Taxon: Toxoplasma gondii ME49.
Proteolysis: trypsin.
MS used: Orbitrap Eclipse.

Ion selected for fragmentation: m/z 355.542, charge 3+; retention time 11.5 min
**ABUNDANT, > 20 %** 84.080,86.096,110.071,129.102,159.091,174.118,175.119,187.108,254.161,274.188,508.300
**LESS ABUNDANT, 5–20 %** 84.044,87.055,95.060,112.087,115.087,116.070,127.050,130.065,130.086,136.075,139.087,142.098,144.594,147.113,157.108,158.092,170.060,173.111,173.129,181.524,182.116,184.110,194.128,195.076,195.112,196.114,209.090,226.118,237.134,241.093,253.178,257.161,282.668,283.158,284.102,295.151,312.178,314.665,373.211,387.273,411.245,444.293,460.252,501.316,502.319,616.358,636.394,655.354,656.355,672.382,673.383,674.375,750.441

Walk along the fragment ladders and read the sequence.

The precursor's neutral mass is 1063.604 Da, given m/z 355.542 and charge 3+.

y fragments, read from the C-terminus, starting with one water and one proton (19.018):
y1 175.119: +156.101 = R
y2 312.178: +137.059 = H
y3 411.245: +99.067 = V
y4 508.300: +97.055 = P
y5 636.394: +128.094 = K
y6 750.441: +114.047 = N
What remains between the final y ion and the whole peptide (MH+)? 314.17 = possibly K + W (order not shown)

These steps get as far as <314.17>NKPVHR, leaving the gaps open.

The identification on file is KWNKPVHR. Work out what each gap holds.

Gap 314.17 -> KW (314.174)
The peptide's calculated mass is 1063.604 Da.

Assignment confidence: confident
Ion assignments:
  175.119 y1+
  312.178 y2+
  411.245 y3+
  508.300 y4+
  636.394 y5+
  750.441 y6+
  158.092 b2++
  157.108 y1-H2O+
  295.151 y2-NH3+
  460.252 y7-NH3++
  84.080 Imm-K-NH3
  87.055 Imm-N
  110.071 Imm-H
  112.087 Imm-R-NH3
  159.091 Imm-W
Looks chimeric with: RPHGNGGIVR [z=3] - b2+ 254.161, y2+ 274.188, y3+ 387.273, y4+ 444.293, y5+ 501.316, y7+ 672.382